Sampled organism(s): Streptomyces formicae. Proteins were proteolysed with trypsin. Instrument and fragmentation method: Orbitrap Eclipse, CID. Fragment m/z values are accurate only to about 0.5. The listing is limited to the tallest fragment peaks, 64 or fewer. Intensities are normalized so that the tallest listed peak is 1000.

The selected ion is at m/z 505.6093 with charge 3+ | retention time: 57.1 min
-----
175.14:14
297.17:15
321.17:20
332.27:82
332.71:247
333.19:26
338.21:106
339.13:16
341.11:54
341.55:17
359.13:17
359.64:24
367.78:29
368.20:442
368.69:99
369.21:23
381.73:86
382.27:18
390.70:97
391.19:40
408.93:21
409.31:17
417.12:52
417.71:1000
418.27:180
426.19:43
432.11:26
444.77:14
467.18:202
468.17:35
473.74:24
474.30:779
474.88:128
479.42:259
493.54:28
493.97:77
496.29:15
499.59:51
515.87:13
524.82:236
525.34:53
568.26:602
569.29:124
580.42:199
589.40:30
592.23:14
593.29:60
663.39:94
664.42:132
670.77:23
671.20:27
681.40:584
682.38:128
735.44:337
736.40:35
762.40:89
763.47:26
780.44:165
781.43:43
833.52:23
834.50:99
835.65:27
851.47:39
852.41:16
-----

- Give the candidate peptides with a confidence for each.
  [+304.2071]-SSNAAVLTEYR [0.99]

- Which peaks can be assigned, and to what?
  332.27 y5-18(2+) | 338.21 y2 | 368.20 b5(2+) | 381.73 y6-18(2+) | 390.70 y6(2+) | 417.71 b6(2+) | 426.19 y7(2+) | 467.18 y3 | 468.17 y3 13C | 474.30 b7(2+) | 479.42 b2 | 524.82 b8(2+) | 568.26 y4 | 569.29 y4 13C | 580.42 b9-18(2+) | 589.40 b9(2+) | 593.29 b3 | 663.39 y5-18 | 664.42 b4 | 681.40 y5 | 682.38 y5 13C | 735.44 b5 | 736.40 b5 13C | 780.44 y6 | 781.43 y6 13C | 833.52 y7-18 | 834.50 b6 | 835.65 b6 13C | 851.47 y7 | 852.41 y7 13C

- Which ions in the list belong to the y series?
  y2, y3, y4, y5, y6 and y7.

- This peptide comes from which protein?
  Large ribosomal subunit protein uL10 (rplJ, A0ABY3WEV8), residues 19 to 29.

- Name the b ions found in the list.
  b2, b3, b4, b5, b6, b7, b8 and b9.

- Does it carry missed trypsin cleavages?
  Missed sites: 0.